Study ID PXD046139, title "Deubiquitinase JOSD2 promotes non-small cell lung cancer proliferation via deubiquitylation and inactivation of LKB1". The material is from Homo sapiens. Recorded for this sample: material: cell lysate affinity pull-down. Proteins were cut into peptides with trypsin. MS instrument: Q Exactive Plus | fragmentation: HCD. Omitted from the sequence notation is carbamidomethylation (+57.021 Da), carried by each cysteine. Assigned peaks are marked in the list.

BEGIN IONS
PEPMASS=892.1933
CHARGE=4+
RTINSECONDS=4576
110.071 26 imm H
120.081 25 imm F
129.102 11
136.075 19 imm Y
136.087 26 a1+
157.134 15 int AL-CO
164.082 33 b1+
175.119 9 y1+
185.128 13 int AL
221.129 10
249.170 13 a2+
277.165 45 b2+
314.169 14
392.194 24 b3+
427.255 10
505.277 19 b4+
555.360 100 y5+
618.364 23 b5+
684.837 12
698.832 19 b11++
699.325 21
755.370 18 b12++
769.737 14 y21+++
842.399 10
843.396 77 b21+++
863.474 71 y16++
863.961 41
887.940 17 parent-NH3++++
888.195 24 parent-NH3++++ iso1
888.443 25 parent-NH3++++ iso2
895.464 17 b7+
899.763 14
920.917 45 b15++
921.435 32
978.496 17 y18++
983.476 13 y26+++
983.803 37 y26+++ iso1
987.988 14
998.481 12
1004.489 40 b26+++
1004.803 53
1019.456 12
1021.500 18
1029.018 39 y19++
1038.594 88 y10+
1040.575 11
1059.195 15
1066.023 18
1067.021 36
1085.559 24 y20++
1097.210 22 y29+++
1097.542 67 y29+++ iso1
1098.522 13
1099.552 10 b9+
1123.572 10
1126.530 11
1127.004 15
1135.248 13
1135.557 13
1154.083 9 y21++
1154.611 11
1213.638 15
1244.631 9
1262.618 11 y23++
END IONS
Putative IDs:
1. (+26)-HLDLIYNFGCHLTDDYRPGVDPALSDPVLAR: more likely than not, 75%
Neutral mass: 3564.744 Da